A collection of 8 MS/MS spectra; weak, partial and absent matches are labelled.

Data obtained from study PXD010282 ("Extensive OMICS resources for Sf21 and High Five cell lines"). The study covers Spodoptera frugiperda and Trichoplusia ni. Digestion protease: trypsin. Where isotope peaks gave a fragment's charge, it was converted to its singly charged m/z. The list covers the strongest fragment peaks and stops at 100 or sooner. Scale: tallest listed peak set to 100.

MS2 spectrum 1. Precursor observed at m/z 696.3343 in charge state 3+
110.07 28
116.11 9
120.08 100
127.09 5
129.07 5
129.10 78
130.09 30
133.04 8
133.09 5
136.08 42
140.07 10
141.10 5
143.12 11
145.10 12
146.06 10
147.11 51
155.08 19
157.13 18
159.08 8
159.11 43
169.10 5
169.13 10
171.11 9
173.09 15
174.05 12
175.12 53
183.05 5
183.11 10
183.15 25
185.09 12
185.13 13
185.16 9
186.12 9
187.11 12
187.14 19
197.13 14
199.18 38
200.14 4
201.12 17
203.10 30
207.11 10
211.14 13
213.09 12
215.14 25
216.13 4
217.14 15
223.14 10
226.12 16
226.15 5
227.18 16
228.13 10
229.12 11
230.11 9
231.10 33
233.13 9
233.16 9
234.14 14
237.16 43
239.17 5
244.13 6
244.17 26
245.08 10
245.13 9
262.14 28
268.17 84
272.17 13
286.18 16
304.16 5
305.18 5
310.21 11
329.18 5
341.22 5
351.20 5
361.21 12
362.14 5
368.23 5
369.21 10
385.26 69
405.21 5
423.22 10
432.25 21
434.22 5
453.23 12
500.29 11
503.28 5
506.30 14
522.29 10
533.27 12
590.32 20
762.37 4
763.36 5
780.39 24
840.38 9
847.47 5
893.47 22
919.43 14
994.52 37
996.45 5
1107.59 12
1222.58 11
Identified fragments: 175.12 = y1 +R | 385.26 = y3 +PI | 500.29 = y4 +D | 847.47 = y7 +SFI | 1222.58 = y10 +N[+0.9840]EM | 231.10 = b2 +TE | 362.14 = b3 +M | 368.23 = y3-NH3 | 213.09 = b2-H2O | 203.10 = a2 | 120.08 = imm(F)
Top candidate: TEMLFDKN[+0.9840]EMSFIDPIR [0.45]

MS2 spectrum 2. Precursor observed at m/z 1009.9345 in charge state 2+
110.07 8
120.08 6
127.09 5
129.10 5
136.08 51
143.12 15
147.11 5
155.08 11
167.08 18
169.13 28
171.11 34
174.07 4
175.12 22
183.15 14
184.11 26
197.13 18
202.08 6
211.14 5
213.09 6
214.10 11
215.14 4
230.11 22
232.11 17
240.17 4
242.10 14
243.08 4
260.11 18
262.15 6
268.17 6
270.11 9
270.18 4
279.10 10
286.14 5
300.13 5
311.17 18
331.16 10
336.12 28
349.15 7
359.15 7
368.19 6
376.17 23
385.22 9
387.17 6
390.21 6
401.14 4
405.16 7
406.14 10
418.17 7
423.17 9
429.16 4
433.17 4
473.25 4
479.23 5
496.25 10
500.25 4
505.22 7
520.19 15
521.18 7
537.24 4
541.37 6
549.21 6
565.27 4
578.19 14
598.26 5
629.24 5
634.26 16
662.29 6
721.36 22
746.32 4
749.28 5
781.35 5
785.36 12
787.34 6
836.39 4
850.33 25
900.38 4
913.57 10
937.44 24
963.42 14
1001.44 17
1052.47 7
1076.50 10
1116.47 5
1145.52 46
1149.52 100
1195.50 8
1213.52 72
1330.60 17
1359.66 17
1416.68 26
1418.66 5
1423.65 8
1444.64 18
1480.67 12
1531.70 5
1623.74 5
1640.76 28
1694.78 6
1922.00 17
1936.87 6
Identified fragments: 175.12 = y1 +R | 262.15 = y2 +S | 390.21 = y3 +Q | 537.24 = y4 +M[+15.9949] | 785.36 = y6 +TF | 900.38 = y7 +D | 1001.44 = y8 +T | 1116.47 = y9 +D | 1213.52 = y10 +P | 1423.65 = y12 +PL | 1480.67 = y13 +G | 260.11 = b2 +QM | 423.17 = b3 +Y | 473.25 = y4-CH4SO | 721.36 = y6-CH4SO | 836.39 = y7-CH4SO | 937.44 = y8-CH4SO | 1052.47 = y9-CH4SO | 1149.52 = y10-CH4SO | 1195.50 = y10-H2O | 598.26 = y10-H2O 2+ | 1359.66 = y12-CH4SO | 1416.68 = y13-CH4SO | 1531.70 = y14-CH4SO | 242.10 = b2-H2O | 243.08 = b2-NH3 | 405.16 = b3-H2O | 406.14 = b3-NH3 | 520.19 = b4-H2O | 521.18 = b4-NH3 | 578.19 = b5-NH3 | 787.34 = b7-H2O | 232.11 = a2 | 268.17 = internal GPL | 270.11 = internal DGP | 336.12 = internal YDG | 429.16 = internal PDTD | 120.08 = imm(F) | 136.08 = imm(Y)
Top candidate: QMYDGPLPDTDTFM[+15.9949]QSR via the M+1 peak [0.99]

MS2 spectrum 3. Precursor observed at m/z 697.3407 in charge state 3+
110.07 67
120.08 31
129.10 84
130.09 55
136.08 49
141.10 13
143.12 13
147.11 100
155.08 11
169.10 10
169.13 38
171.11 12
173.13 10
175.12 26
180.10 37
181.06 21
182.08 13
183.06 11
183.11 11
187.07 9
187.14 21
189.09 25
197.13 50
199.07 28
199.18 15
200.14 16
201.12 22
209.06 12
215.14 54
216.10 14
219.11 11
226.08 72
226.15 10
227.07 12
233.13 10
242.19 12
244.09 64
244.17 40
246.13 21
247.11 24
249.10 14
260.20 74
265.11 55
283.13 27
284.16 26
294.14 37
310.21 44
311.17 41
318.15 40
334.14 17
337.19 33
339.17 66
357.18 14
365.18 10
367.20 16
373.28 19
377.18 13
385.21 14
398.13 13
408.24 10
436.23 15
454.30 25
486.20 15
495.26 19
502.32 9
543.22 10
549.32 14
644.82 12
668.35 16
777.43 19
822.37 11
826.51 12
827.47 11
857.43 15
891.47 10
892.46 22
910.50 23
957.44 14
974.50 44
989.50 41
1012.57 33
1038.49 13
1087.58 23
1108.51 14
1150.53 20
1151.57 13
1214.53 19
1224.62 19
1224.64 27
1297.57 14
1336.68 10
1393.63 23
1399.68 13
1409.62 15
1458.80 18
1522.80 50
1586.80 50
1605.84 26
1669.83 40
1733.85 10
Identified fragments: 147.11 = y1 +K | 260.20 = y2 +L | 373.28 = y3 +I | 187.14 = y3 2+ | 502.32 = y4 +E | 1038.49 = y8 | 644.82 = y10 2+ +HI | 1586.80 = y13 +GLQ | 1733.85 = y14 +M[+15.9949] | 244.09 = b2 +EN | 357.18 = b3 +L | 129.10 = y1-H2O | 130.09 = y1-NH3 | 242.19 = y2-H2O | 1399.68 = y11-NH3 | 1669.83 = y14-CH4SO | 226.08 = b2-H2O | 227.07 = b2-NH3 | 339.17 = b3-H2O | 486.20 = b4-H2O | 543.22 = b5-H2O | 216.10 = a2 | 318.15 = internal LM[+15.9949]G | 436.23 = internal GLQH | 110.07 = imm(H)
Top candidate: ENLM[+15.9949]GLQHIMNM[+31.9898]QEILK [0.60]; else ENLM[+15.9949]GLQHIM[+31.9898]NMQEILK [0.25]

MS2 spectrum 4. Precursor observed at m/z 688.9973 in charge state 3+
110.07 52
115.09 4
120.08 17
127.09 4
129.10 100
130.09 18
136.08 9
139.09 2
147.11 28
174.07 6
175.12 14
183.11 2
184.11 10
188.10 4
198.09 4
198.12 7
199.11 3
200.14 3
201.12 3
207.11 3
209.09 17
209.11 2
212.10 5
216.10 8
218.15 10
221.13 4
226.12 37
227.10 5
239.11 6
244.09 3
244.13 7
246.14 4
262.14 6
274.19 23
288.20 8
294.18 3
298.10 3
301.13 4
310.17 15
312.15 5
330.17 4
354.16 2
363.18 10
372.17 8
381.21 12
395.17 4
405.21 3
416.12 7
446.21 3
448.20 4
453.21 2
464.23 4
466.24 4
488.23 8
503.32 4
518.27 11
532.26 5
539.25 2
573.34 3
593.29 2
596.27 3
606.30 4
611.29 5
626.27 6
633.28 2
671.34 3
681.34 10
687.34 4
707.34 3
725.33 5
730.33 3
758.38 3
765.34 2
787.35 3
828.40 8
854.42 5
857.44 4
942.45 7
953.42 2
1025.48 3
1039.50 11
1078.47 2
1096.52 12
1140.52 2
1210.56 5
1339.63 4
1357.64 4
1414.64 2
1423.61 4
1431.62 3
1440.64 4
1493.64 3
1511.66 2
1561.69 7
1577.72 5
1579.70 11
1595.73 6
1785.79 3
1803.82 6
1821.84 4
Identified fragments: 147.11 = y1 +K | 310.17 = y2 +Y | 381.21 = y3 +A | 518.27 = y4 +H | 681.34 = y5 +Y | 828.40 = y6 +F | 942.45 = y7 +N | 1039.50 = y8 +P | 1096.52 = y9 +G | 1210.56 = y10 +N | 1357.64 = y11 +F | 1595.73 = y13 +HT | 244.13 = b2 +DK | 606.30 = b5 +PQH | 854.42 = b7 +TF | 1025.48 = b9 +NG | 129.10 = y1-H2O | 130.09 = y1-NH3 | 1577.72 = y13-H2O | 1803.82 = y15-NH3 | 226.12 = b2-H2O | 227.10 = b2-NH3 | 765.34 = b13-NH3 2+ | 184.11 = internal PN-CO | 212.10 = internal PN | 239.11 = internal HT | 301.13 = internal YH | 363.18 = internal PQH | 372.17 = internal YHA | 448.20 = internal FYH | 464.23 = internal PQHT | 725.33 = internal PQHTFN | 730.33 = internal PNFYHA | 110.07 = imm(H) | 120.08 = imm(F) | 136.08 = imm(Y)
Top candidate: DKPQHTFNGPNFYHAYK via the M+1 peak [0.99]

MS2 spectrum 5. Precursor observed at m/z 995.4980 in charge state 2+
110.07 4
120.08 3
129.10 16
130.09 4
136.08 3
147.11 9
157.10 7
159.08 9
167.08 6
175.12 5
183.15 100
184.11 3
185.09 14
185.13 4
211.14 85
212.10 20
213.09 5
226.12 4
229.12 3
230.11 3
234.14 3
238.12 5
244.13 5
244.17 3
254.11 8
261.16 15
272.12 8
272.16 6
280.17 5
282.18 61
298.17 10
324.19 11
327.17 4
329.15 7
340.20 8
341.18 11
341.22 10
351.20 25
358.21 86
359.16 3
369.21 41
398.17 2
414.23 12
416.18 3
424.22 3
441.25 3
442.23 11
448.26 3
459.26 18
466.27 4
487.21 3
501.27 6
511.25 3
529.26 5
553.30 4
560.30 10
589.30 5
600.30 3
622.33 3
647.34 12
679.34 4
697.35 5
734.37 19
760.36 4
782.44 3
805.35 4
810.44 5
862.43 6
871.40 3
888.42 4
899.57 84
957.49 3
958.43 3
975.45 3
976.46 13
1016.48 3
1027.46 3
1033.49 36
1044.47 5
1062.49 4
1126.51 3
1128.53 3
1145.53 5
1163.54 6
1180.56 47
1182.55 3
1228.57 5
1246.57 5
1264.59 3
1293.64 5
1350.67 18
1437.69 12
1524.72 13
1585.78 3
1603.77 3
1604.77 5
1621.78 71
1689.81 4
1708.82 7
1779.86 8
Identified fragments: 147.11 = y1 +K | 261.16 = y2 +N | 358.21 = y3 +P | 459.26 = y4 +T | 560.30 = y5 +T | 647.34 = y6 +S | 734.37 = y7 +S | 862.43 = y8 +Q | 976.46 = y9 +N | 1033.49 = y10 +G | 1180.56 = y11 +F | 1293.64 = y12 +I | 1350.67 = y13 +G | 1437.69 = y14 +S | 1524.72 = y15 +S | 1621.78 = y16 +P | 1708.82 = y17 +S | 1779.86 = y18 +A | 211.14 = b2 +PL | 282.18 = b3 +A | 369.21 = b4 +S | 466.27 = b5 +P | 553.30 = b6 +S | 697.35 = b8 +SG | 810.44 = b9 +I | 129.10 = y1-H2O | 130.09 = y1-NH3 | 244.13 = y2-NH3 | 340.20 = y3-H2O | 341.18 = y3-NH3 | 441.25 = y4-H2O | 442.23 = y4-NH3 | 1163.54 = y11-NH3 | 1603.77 = y16-H2O | 1604.77 = y16-NH3 | 351.20 = b4-H2O | 448.26 = b5-H2O | 622.33 = b7-H2O | 679.34 = b8-H2O | 183.15 = a2 | 341.22 = a4 | 782.44 = a9 | 157.10 = internal SP-CO | 159.08 = internal AS | 167.08 = internal SP-H2O | 184.11 = internal PN-CO | 185.09 = internal SP | 185.13 = internal LA | 212.10 = internal PN | 254.11 = internal SPS-H2O | 272.12 = internal SPS | 272.16 = internal LAS | 329.15 = internal PSSG | 359.16 = internal SPSS | 589.30 = internal PSSGIF | 120.08 = imm(F)
Top candidate: PLASPSSGIFGNQSSTTPNK [0.99]

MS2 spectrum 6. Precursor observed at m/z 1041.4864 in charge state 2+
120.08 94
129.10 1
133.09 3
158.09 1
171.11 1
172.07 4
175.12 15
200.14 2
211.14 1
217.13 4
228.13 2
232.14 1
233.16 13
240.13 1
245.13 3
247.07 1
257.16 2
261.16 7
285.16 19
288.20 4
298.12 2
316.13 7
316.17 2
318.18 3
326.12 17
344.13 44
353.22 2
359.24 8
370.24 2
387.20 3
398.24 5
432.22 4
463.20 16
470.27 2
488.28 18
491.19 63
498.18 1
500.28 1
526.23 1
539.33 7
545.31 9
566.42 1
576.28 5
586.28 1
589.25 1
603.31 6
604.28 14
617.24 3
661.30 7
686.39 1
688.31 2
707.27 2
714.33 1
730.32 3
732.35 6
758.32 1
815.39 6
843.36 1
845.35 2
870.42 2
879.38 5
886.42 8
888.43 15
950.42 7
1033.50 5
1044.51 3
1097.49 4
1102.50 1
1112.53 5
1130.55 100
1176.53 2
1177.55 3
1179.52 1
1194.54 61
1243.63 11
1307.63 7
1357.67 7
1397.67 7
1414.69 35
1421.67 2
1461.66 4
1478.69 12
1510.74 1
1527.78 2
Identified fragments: 175.12 = y1 +R | 288.20 = y2 +L | 359.24 = y3 +A | 488.28 = y4 +E | 603.31 = y5 +D | 732.35 = y6 +E | 879.38 = y7 +M[+15.9949] | 950.42 = y8 +A | 1097.49 = y9 +F | 1194.54 = y10 +P | 1307.63 = y11 +L | 1421.67 = y12 +N | 1478.69 = y13 +G | 344.13 = b3 +C[+39.9949]SI | 491.19 = b4 +F | 604.28 = b5 +I | 661.30 = b6 +G | 888.43 = b8 +NL | 158.09 = y1-NH3 | 470.27 = y4-H2O | 714.33 = y6-H2O | 815.39 = y7-CH4SO | 886.42 = y8-CH4SO | 1033.50 = y9-CH4SO | 1130.55 = y10-CH4SO | 1176.53 = y10-H2O | 1243.63 = y11-CH4SO | 1357.67 = y12-CH4SO | 1414.69 = y13-CH4SO | 1527.78 = y14-CH4SO | 326.12 = b3-H2O | 870.42 = b8-H2O | 1461.66 = b13-H2O | 316.13 = a3 | 463.20 = a4 | 576.28 = a5 | 171.11 = internal IG | 172.07 = internal GN | 200.14 = internal NL-CO | 211.14 = internal LP | 217.13 = internal PF-CO | 228.13 = internal NL | 233.16 = internal IF-CO | 245.13 = internal PF | 261.16 = internal IF | 285.16 = internal IGN | 316.17 = internal PFA | 318.18 = internal FIG | 398.24 = internal IGNL | 432.22 = internal FIGN | 120.08 = imm(F)
Top candidate: C[+39.9949]SIFIGNLPFAM[+15.9949]EDEALR [0.70]

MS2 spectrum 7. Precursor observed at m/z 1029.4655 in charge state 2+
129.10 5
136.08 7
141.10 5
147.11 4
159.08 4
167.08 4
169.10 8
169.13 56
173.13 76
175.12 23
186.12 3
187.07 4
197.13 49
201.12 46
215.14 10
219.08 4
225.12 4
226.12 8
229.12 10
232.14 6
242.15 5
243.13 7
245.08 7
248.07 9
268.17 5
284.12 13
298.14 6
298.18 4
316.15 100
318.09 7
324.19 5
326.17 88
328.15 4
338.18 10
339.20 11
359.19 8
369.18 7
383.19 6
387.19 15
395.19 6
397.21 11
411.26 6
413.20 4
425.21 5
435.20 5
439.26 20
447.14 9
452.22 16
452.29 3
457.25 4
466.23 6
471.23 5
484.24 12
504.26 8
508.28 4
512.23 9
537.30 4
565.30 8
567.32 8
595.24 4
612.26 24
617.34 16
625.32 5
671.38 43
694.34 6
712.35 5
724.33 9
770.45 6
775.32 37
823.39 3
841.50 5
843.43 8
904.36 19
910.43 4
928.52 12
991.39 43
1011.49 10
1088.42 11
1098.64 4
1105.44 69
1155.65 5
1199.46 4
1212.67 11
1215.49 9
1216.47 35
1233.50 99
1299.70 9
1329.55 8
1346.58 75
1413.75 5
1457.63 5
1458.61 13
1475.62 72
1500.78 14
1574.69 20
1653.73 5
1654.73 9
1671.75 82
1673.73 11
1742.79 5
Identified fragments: 175.12 = y1 +R | 338.18 = y2 +Y | 452.22 = y3 +N | 612.26 = y4 +C[+57.0215] | 775.32 = y5 +Y | 904.36 = y6 +E | 991.39 = y7 +S | 1105.44 = y8 +N | 1233.50 = y9 +Q | 1346.58 = y10 +I | 1475.62 = y11 +E | 1574.69 = y12 +V | 1671.75 = y13 +P | 1742.79 = y14 +A | 201.12 = b2 +SI | 316.15 = b3 +D | 387.19 = b4 +A | 484.24 = b5 +P | 712.35 = b7 +VE | 435.20 = y3-NH3 | 1088.42 = y8-NH3 | 1215.49 = y9-H2O | 1216.47 = y9-NH3 | 1329.55 = y10-NH3 | 1458.61 = y11-NH3 | 1653.73 = y13-H2O | 1654.73 = y13-NH3 | 298.14 = b3-H2O | 369.18 = b4-H2O | 466.23 = b5-H2O | 565.30 = b6-H2O | 694.34 = b7-H2O | 173.13 = a2 | 359.19 = a4 | 141.10 = internal AP-CO | 159.08 = internal DA-CO | 169.10 = internal AP | 169.13 = internal PV-CO | 187.07 = internal DA | 197.13 = internal PV | 215.14 = internal EI-CO | 225.12 = internal EI-H2O | 229.12 = internal ID | 242.15 = internal IQ | 243.13 = internal EI | 268.17 = internal APV | 284.12 = internal DAP | 326.17 = internal PVE | 383.19 = internal DAPV | 397.21 = internal IDAP | 439.26 = internal PVEI | 567.32 = internal PVEIQ | 136.08 = imm(Y)
Top candidate: SIDAPVEIQNSEYC[+57.0215]NYR [0.99]

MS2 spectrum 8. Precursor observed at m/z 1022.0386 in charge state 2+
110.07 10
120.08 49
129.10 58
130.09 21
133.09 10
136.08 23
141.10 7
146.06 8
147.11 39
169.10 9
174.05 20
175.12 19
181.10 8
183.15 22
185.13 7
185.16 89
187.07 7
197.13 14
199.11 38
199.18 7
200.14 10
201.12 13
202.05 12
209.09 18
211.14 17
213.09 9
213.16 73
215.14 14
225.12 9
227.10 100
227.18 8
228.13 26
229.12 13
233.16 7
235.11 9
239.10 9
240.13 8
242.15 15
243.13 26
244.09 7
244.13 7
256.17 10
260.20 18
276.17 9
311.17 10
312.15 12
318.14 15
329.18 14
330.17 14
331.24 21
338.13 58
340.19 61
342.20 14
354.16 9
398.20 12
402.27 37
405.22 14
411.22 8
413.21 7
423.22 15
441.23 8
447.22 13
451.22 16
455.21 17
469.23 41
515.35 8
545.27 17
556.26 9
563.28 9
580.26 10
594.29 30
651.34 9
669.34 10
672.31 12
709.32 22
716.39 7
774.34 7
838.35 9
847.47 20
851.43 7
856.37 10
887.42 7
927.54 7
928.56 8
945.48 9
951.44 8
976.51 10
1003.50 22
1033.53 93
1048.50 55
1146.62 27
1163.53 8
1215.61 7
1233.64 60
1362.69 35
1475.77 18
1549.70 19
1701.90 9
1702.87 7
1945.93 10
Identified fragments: 147.11 = y1 +K | 260.20 = y2 +L | 331.24 = y3 +A | 402.27 = y4 +A | 515.35 = y5 +I | 847.47 = y7 +NW[+31.9898] | 976.51 = y8 +E | 1033.53 = y9 +G | 1146.62 = y10 +L | 1233.64 = y11 +S | 1362.69 = y12 +E | 1475.77 = y13 +L | 851.43 = y15 2+ +PE | 213.16 = b2 +LV | 342.20 = b3 +E | 129.10 = y1-H2O | 130.09 = y1-NH3 | 716.39 = y6-NH3 | 185.16 = a2 | 256.17 = internal IAA | 312.15 = internal LES-H2O | 330.17 = internal LES | 340.19 = internal PEL | 455.21 = internal VEPE | 469.23 = internal EPEL | 556.26 = internal PELES | 669.34 = internal PELESL
Top candidate: LVEPELESLGENW[+31.9898]IAALK [0.90]